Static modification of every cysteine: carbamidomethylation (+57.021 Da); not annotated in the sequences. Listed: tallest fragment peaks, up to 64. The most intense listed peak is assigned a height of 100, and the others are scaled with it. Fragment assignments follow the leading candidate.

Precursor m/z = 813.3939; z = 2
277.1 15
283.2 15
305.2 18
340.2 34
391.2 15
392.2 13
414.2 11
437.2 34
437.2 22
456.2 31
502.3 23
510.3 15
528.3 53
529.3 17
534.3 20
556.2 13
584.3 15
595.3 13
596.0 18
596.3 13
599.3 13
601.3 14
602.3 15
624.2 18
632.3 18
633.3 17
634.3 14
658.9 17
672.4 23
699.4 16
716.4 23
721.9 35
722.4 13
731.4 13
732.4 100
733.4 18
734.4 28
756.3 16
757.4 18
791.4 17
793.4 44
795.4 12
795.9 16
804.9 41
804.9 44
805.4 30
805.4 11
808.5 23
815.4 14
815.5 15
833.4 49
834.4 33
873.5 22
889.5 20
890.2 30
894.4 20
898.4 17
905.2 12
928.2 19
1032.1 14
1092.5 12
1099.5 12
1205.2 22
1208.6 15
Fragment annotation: 793.4 y6, 894.4 y7, 1092.5 y9, 595.3 y10++, 716.4 y12++, 437.2 b4, 534.3 b5, 633.3 b6, 732.4 b7, 833.4 b8, 277.1 y2-NH3, 305.2 b3-H2O, 815.5 b8-H2O, 804.9 p-H2O++, 733.4 b7 M+1, 834.4 b8 M+1
Suggested sequence: HGQNPVVTPCNKQF, probability 0.99
Molecular formula: C70H108N22O21S
Calculated monoisotopic mass: 1624.7780 Da
Intensity explained: 34%
Cleavages seen: 6 of 13
Species: Homo sapiens
Precursor neutral mass: 1624.773 Da
Stretches of unproven order: H1-G2, Q3-N4, P9-F14

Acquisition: The sample material stems from Homo sapiens. Sample conditions: material: neural retina; clinical group: healthy (no visual impairment). For digestion, chymotrypsin was used. The instrument used was timsTOF Pro 2. Fragment tolerance: 0.5 m/z.